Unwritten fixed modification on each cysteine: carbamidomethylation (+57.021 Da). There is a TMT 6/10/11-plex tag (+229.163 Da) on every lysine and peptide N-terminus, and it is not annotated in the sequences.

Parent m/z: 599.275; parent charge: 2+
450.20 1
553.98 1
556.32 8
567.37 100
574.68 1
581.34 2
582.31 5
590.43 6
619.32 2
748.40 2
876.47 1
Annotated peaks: 748.40 b4; 876.47 b5 +Q; 590.43 prec-H2O^2
Top hit: EMEEQM[+15.9949]R
Conf.: high
Formula: C44[13C]4H81N12[15N]O18S2 | Intensity explained: 7% | Bonds covered: 2 of 6 | Source protein: Splicing factor, proline- and glutamine-rich (SFPQ, P23246) | Measured neutral mass: 1196.535 Da

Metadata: Biological source: Homo sapiens. The digesting enzyme was trypsin. Setup: Orbitrap Fusion Lumos, CID. Fragment m/z values are accurate only to about 0.5.